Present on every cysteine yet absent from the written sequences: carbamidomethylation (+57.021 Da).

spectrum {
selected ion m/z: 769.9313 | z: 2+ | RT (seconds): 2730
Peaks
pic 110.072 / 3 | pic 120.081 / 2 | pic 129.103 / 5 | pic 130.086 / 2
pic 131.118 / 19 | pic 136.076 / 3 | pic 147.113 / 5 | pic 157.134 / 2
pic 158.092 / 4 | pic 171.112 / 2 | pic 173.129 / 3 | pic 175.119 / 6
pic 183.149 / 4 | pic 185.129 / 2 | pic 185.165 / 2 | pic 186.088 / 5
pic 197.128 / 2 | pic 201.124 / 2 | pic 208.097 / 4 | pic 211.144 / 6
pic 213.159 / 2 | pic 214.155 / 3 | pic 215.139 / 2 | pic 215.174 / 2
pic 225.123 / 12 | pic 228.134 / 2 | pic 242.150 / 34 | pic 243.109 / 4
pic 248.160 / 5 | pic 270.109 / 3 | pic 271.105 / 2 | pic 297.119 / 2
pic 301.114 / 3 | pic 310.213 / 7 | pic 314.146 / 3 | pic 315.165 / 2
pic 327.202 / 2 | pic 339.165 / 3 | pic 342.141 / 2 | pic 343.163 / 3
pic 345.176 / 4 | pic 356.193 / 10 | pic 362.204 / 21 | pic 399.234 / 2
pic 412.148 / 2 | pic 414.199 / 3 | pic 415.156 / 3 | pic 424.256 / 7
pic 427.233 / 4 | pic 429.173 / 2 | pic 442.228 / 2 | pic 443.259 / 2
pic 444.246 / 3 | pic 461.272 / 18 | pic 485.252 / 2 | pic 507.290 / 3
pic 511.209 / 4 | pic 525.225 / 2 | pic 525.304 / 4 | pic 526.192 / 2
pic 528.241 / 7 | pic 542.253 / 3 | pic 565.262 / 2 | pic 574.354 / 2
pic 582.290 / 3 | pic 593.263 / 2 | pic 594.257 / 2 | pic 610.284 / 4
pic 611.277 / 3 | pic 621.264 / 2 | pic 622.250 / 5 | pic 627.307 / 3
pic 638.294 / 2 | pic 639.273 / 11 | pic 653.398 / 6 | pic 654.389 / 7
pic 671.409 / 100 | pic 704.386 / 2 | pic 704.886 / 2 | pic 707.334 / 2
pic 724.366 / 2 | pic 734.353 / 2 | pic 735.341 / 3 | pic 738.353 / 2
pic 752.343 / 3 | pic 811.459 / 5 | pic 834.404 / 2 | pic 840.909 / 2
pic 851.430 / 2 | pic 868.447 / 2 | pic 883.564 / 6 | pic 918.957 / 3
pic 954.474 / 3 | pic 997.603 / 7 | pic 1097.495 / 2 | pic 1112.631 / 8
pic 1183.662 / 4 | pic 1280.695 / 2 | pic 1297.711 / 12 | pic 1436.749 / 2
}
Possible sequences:
1) LQNADNLVPIVNTK, confident, 99%
Monoisotopic mass: 1537.8464 Da | Intensity explained: 73% | Organism: Frankia alni | Residues whose order the peaks leave open: L1-Q2, L7-V8
What each peak is: 671.409 = y6; 242.150 = b2; 362.204 = y3; 461.272 = y4; 225.123 = b2-NH3; 1297.711 = y12; 639.273 = b6-NH3; 356.193 = b3; 1112.631 = y10; 997.603 = y9; 310.213 = internal-LVP; 424.256 = internal-NLVP; 883.564 = y8; 211.144 = internal-PI; 653.398 = y6-H2O; 186.088 = internal-NA; 129.103 = y1-H2O; 248.160 = y2; 147.113 = y1; 525.304 = internal-PIVNT; 183.149 = internal-PI-CO; 1183.662 = y11; 243.109 = internal-QN; 345.176 = y3-NH3; 427.233 = b4; 158.092 = internal-NA-CO; 343.163 = internal-DNL; 542.253 = b5; 444.246 = y4-NH3; 301.114 = internal-NAD; 415.156 = internal-NADN; 339.165 = b3-NH3; 314.146 = internal-QNA; 414.199 = internal-ADNL; 214.155 = a2; 868.447 = b8; 130.086 = y1-NH3; 327.202 = internal-NLV; 429.173 = internal-QNAD; 197.128 = internal-VP; 525.225 = b5-NH3; 851.430 = b8-NH3; 228.134 = internal-NL; 704.886 = y13-H2O^2+ 13C; 399.234 = a4; 704.386 = y13-H2O^2+; 638.294 = b6-H2O; 574.354 = y5; 213.159 = internal-LV; 442.228 = internal-DNLV; 315.165 = internal-VNT; 185.165 = internal-LV-CO; 1280.695 = y12-NH3; 443.259 = y4-H2O

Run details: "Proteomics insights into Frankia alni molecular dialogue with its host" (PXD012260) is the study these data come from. Origin (species): Frankia alni ACN14a. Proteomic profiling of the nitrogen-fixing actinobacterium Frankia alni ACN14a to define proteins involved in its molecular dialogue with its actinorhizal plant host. Sample conditions: strain: ACN14a. Proteolysis was carried out with trypsin. Recorded on Q Exactive.